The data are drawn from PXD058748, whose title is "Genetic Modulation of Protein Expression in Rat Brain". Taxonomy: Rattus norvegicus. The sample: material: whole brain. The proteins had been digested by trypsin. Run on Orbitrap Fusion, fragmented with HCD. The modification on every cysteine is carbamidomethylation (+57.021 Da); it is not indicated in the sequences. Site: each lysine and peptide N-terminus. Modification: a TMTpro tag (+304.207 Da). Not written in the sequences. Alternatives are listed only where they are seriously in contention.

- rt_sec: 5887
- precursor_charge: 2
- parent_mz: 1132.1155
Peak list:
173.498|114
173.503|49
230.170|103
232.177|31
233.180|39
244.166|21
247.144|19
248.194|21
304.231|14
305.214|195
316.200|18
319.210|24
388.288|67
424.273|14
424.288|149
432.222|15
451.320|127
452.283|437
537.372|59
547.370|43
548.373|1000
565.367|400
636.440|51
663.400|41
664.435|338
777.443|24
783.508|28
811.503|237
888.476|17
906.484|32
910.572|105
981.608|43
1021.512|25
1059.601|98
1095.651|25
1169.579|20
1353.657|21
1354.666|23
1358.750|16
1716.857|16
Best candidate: FLVFVANFDENDPK
ID confidence: confident, 99%
Elemental formula: C94[13C]14H161N19[15N]4O29 | Theoretical neutral mass: 2262.2182 Da | Explained intensity: 83% | Cleavages seen: 13 of 13 | Protein: Rab GDP dissociation inhibitor alpha (Gdi1, P50398) | Protein positions: 143-156 | Species: Rattus norvegicus | Neutral mass: 2262.216 Da | Residues the ladder does not order: none
Explained peaks:
  247.144 internal-VF
  305.214 tag ion
  424.288 a1
  432.222 internal-FVAN
  451.320 y1
  452.283 b1
  537.372 a2
  548.373 y2
  565.367 b2
  636.440 a3
  663.400 y3
  664.435 b3
  777.443 y4
  783.508 a4
  811.503 b4
  888.476 y5-H2O
  906.484 y5
  910.572 b5
  981.608 b6
  1021.512 y6
  1095.651 b7
  1353.657 y9
  1354.666 y9 M+1